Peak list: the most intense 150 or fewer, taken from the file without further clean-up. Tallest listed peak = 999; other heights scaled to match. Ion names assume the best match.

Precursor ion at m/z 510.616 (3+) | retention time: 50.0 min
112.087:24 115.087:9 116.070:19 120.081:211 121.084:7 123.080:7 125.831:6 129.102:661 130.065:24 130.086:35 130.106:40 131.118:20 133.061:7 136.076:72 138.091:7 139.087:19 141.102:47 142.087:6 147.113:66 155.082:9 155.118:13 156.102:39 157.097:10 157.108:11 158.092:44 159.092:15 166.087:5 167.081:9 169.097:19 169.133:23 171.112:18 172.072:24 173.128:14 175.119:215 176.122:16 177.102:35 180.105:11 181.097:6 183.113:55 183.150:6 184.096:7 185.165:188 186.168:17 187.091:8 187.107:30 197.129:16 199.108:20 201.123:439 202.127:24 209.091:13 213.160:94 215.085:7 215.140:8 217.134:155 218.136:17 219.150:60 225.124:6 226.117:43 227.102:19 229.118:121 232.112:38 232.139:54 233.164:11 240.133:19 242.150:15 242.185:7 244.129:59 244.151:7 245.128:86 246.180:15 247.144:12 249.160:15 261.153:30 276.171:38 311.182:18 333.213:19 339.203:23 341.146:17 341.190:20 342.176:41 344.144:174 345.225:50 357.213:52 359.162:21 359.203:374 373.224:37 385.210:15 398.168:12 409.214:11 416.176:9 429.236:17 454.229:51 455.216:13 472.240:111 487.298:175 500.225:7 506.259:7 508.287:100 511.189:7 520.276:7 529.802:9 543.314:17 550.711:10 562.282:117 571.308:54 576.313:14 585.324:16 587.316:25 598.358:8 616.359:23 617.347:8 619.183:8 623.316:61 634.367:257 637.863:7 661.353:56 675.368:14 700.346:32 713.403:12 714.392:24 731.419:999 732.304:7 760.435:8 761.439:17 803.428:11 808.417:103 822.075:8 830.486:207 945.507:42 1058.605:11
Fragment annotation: y1 at 175.12, y3 at 359.20, y3 2+ at 180.11, y4 at 487.30, y4 2+ at 244.15, y5 at 634.37, y6 at 731.42, y7 at 830.49, y8 at 945.51, y9 at 1058.61, y9 2+ at 529.80, y10 2+ at 587.32, b2 at 229.12, b3 at 357.21, b4 at 472.24, b5 at 585.32, b6 at 700.35, y1-H2O at 157.11, y1-NH3 at 158.09, y3-H2O at 341.19, y3-NH3 at 342.18, y5-H2O at 616.36, y6-H2O at 713.40, y6-NH3 at 714.39, b3-H2O at 339.20, b4-H2O at 454.23, b4-NH3 at 455.22, a2 at 201.12, internal VP-CO at 169.13, internal VP at 197.13, internal PF-CO at 217.13, internal IK at 242.19, internal KD at 244.13, internal PF at 245.13, internal FK at 276.17, internal DID at 344.14, internal PFK at 373.22, imm(R-NH3) at 112.09, imm(F) at 120.08, imm(F) isotope at 121.08, y1 isotope at 176.12, a2 isotope at 202.13, internal PF-CO isotope at 218.14
Proposed sequence: DIKDIDVPFKPSR
Confidence in the match: high
Alternative assignments: none close
Mods: none | Molecular formula: C69H112N18O21 | Explained intensity: 59% | Bond coverage: 10 of 12 | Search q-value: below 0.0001 | Protein: Aconitate hydratase (acnA, A0A0B6AKJ4) | Protein positions: 74-86 | Taxon: Priestia megaterium | Order not fixed by the main ion series: D1-I2, P11-S12

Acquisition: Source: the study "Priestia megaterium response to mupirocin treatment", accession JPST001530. The sample derives from Priestia megaterium NBRC 15308 = ATCC 14581. Protease used: trypsin. The peptides were measured on Q Exactive.